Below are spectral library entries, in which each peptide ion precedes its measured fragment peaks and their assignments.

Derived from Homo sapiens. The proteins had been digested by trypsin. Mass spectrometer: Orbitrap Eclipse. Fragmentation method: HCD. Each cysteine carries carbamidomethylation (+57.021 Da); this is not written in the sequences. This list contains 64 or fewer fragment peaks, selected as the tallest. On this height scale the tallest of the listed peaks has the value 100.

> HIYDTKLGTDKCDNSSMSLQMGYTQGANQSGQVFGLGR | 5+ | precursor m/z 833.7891
- 110.071 10 <immonium H>
- 136.076 27 <immonium Y>
- 223.156 31 <a2>
- 230.114 10 <internal TQ>
- 232.141 44 <y2>
- 243.110 8 <internal NQ>
- 251.151 40 <b2>
- 345.225 10 <y3>
- 402.248 62 <y4>
- 529.243 23 <b4>
- 549.317 100 <y5>
- 600.938 9
- 630.290 9 <b5>
- 648.386 44 <y6>
- 650.297 8
- 679.301 14
- 679.637 27
- 685.306 9 <b18+++>
- 685.968 9
- 713.668 9
- 714.337 8
- 716.997 9
- 717.333 14
- 722.997 11 <b19+++>
- 725.333 7
- 728.677 15
- 756.347 7
- 758.387 12 <b6>
- 759.685 10
- 765.687 29 <b20+++>
- 776.444 15 <y7>
- 801.088 12
- 809.365 10 <b21+++>
- 820.363 9
- 828.383 14 <b22+++>
- 831.381 9 <b14++>
- 873.387 10
- 875.396 11
- 910.405 8
- 918.424 15 <b16++>
- 920.497 86 <y9>
- 975.444 7
- 978.101 10 <b26+++>
- 983.937 13 <b17++>
- 1018.452 15 <b18-H2O++>
- 1027.459 18 <b18++>
- 1031.526 10 <y10-NH3>
- 1048.557 26 <y10>
- 1075.483 15 <b19-NH3++>
- 1083.994 16 <b19++>
- 1084.500 26 <b19++ iso1>
- 1139.523 12 <b20-NH3++>
- 1144.569 7 <b10>
- 1145.571 19 <y11-NH3>
- 1148.027 21 <b20++>
- 1148.531 33 <b20++ iso1>
- 1162.598 39 <y11>
- 1213.551 9 <b21++>
- 1233.614 10
- 1242.059 8 <b22++>
- 1273.623 10 <y13-NH3>
- 1290.659 36 <y13>
- 1292.650 9
- 1323.590 8 <b23++>
P(correct): 99%

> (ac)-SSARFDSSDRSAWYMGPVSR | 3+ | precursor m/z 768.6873
- 120.080 14 <immonium F>
- 129.102 73
- 136.075 13 <immonium Y>
- 145.512 8
- 155.081 59
- 158.092 8 <y1-NH3>
- 169.133 17
- 175.118 26 <y1>
- 194.681 8
- 199.071 10 <b2-H2O>
- 254.149 26 <internal GPV>
- 337.188 12
- 385.207 11
- 458.272 12 <y4>
- 515.294 29 <y5>
- 516.288 12
- 576.259 27 <b10++>
- 596.265 14
- 646.335 29 <y6>
- 655.328 64 <y11++>
- 656.341 28
- 706.315 63 <b6>
- 758.680 17
- 762.684 54 <parent-H2O+++>
- 763.018 87 <parent-NH3+++>
- 799.424 13
- 799.875 74 <y14++>
- 800.087 16
- 809.397 27 <y7>
- 829.859 17 <b14++>
- 833.121 13
- 833.766 15
- 833.928 49
- 834.427 90
- 857.394 17 <y15++>
- 858.794 13
- 864.793 27
- 865.128 65
- 871.975 18
- 877.439 60
- 877.945 100
- 895.895 13
- 897.487 27
- 908.161 36
- 908.511 27
- 923.909 19 <b16++>
- 924.396 29
- 930.930 24 <y16++>
- 931.421 43
- 941.491 25
- 941.990 41
- 995.419 36 <b9>
- 998.527 41
- 1000.964 18
- 1028.213 18
- 1065.476 16 <b19++>
- 1066.490 18
- 1074.479 16
- 1077.073 22
- 1153.559 20 <y10>
- 1199.124 20
- 1249.172 20
- 1292.550 14 <b12-NH3>
- 1297.196 47
P(correct): 99%